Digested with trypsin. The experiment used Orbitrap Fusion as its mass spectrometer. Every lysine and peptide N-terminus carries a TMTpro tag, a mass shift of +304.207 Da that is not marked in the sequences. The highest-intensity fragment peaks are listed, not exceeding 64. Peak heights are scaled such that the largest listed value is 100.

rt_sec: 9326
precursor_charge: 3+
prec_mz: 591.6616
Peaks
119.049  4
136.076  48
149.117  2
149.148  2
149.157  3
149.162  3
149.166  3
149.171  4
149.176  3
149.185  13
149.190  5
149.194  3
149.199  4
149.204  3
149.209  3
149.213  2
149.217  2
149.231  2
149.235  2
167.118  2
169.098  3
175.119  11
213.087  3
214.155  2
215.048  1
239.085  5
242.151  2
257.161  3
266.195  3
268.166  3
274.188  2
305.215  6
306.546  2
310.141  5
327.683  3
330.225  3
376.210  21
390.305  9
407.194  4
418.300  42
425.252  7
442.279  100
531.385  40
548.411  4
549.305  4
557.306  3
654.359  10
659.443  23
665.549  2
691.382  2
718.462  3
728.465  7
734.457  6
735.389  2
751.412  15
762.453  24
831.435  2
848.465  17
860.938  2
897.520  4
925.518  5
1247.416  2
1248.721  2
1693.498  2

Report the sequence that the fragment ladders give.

With m/z 591.6616 and charge 3+, the precursor has a neutral mass of 1771.963 Da.

y series, read from the C-terminus, beginning at water plus a proton (19.018):
y1 175.119: +156.101 = R
y2 274.188: +99.069 = V
y4 442.279: +168.091 = possibly A + P (order not shown)
y5 557.306: +115.027 = D
y6 654.359: +97.053 = P
y7 751.412: +97.053 = P
y8 848.465: +97.053 = P
The last y ion falls 924.51 short of MH+, which corresponds to a gap (residues unknown)

b ions read from the N-terminal end; the starting point is a proton (1.007):
b1 418.300: +417.293 = L/I with the terminal +304.21
b2 531.385: +113.085 = L/I
b3 659.443: +128.058 = Q
b4 762.453: +103.010 = C
b5 925.518: +163.065 = Y

Result: LLQCYPPPD[168.091 Da]VR, incomplete where a mass is shown. Leu and Ile weigh the same, so both are written L.

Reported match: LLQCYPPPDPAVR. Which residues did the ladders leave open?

Gap 168.091 -> PA (168.090)
The peptide's calculated mass is 1771.962 Da.

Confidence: 0.99
Assignments: 136.08 Y immonium | 169.10 internal-PA | 175.12 y1 | 213.09 internal-PD | 214.16 internal-LQ-CO | 242.15 internal-LQ | 257.16 y2-NH3 | 268.17 internal-PAV | 274.19 y2 | 305.22 whole tag | 310.14 internal-PPD | 327.68 y6++ | 376.21 y7++ | 390.31 a1 | 407.19 internal-PPPD | 418.30 b1 | 425.25 y4-NH3 | 442.28 y4 | 531.39 b2 | 557.31 y5 | 654.36 y6 | 659.44 b3 | 734.46 a4 | 751.41 y7 | 762.45 b4 | 831.44 y8-NH3 | 848.47 y8 | 897.52 a5 | 925.52 b5